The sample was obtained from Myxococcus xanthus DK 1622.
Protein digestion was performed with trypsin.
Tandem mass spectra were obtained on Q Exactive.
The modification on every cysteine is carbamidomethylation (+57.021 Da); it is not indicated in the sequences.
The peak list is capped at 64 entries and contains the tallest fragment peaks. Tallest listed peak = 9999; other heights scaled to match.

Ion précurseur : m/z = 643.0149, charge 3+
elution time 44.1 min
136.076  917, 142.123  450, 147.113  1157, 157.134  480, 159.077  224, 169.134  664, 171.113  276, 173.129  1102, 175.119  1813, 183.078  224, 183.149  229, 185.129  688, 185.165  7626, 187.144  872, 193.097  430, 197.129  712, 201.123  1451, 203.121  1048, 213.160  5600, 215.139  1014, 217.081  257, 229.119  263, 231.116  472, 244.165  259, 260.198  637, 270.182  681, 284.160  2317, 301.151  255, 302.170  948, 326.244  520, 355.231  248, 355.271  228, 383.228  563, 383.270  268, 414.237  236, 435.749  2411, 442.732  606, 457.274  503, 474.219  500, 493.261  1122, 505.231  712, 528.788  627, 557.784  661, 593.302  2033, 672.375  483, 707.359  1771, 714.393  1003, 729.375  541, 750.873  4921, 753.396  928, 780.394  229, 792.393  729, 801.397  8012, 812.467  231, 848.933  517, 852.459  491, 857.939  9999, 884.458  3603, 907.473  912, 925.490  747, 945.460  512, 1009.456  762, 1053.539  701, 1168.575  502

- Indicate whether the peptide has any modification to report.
  None to report.

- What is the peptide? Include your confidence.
  LVITSEVAEDRPGTVAGGR (secure, 99%)

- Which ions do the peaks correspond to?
  159.077 internal-GT
171.113 internal-VA
173.129 internal-TV-CO
175.119 y1
185.165 a2
187.144 internal-IT-CO
197.129 internal-IT-H2O
201.123 internal-TV
213.160 b2
215.139 internal-IT
217.081 internal-SE
229.119 internal-EV
284.160 internal-ITS-H2O
302.170 internal-ITS
326.244 b3
435.749 y9(2+)
493.261 y10(2+)
557.784 y11(2+)
593.302 y12(2+)
707.359 y14(2+)
714.393 y8
750.873 y15(2+)
792.393 y16-H2O(2+)
801.397 y16(2+)
848.933 y17-H2O(2+)
857.939 y17(2+)
907.473 y18(2+)
1168.575 y12-NH3

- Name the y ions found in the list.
  y1, y8, y9, y10, y11, y12, y14, y15, y16, y17 and y18.

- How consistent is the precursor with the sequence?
  That is an error of +3.0 ppm, since the calculated m/z is 643.0130.